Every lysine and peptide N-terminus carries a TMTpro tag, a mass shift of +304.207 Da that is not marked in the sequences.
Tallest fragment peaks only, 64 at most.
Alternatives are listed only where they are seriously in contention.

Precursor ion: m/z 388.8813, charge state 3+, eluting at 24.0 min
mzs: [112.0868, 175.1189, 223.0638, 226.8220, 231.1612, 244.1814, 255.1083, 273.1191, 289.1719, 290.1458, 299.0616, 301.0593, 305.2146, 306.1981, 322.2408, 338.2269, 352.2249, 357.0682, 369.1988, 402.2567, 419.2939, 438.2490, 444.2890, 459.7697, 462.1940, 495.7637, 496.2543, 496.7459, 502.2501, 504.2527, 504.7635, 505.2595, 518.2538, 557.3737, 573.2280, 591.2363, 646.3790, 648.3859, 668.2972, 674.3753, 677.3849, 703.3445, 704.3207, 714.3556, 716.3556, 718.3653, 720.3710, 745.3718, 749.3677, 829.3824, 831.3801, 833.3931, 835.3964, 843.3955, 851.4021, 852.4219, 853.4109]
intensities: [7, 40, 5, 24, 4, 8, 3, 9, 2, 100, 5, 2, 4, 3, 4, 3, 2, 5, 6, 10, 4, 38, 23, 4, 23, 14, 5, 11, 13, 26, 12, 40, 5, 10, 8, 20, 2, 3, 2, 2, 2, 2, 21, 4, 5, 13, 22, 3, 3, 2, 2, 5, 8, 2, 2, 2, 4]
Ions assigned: y1 at 175.1189 | y2 at 290.1458 | y4 at 462.1940 | y5 at 591.2363 | y6 at 704.3207 | b1 2+ at 231.1612 | b3 2+ at 352.2249 | b5 2+ at 438.2490 | b6 2+ at 495.7637 | y2-NH3 at 273.1191 | y5-H2O at 573.2280 | b2-NH3 at 557.3737 | imm. R-NH3 at 112.0868 | whole tag at 305.2146
Hits:
- RIEGDDR - 95%
Modifications: only the fixed ones; Chemical formula: C41[13C]7H82N14[15N]2O17; Share of listed intensity explained: 49%; Precursor neutral mass: 1163.622 Da

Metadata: Digestion of the proteins employed trypsin. Acquisition was done on Orbitrap Fusion Lumos.